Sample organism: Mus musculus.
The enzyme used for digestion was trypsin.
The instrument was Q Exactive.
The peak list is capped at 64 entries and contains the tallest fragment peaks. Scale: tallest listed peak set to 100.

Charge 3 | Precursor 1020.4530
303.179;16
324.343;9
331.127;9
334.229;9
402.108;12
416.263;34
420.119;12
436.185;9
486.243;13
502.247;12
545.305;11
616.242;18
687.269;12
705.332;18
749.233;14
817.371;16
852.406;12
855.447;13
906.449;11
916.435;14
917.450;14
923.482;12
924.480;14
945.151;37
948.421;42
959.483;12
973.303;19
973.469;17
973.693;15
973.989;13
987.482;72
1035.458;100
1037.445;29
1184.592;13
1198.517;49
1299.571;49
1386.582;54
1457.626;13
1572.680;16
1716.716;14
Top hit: KNVC[Carbamidomethyl]PAM[Oxidation]VAPVC[Carbamidomethyl]GSDASTYSNEC[Carbamidomethyl]ELQR, probability 0.99
Elemental formula: C123H199N37O46S4
Matched intensity: 69%
Backbone bonds with an ion: 16 of 26
From protein: Agrin (Agrn, A2ASQ1)
Protein positions: 94-120
Protein's organism: Mus musculus
Residues whose order the peaks leave open: K1-C4, P5-M7, P10-C12, G13-S14, N21-E22, Q26-R27
Annotated peaks: 303.179 = y2; 331.127 = int(SNE); 416.263 = y3; 420.119 = int(C[Carbamidomethyl]GSD); 502.247 = b4; 545.305 = y4; 616.242 = int(PVC[Carbamidomethyl]GSD); 705.332 = y5; 817.371 = b7; 916.435 = b8; 923.482 = b9-CH4SO; 924.480 = b9-CH4SO 13C; 948.421 = y7; 959.483 = a9; 987.482 = b9; 1035.458 = y8; 1198.517 = y9; 1299.571 = y10; 1386.582 = y11; 1457.626 = y12; 1572.680 = y13; 1716.716 = y15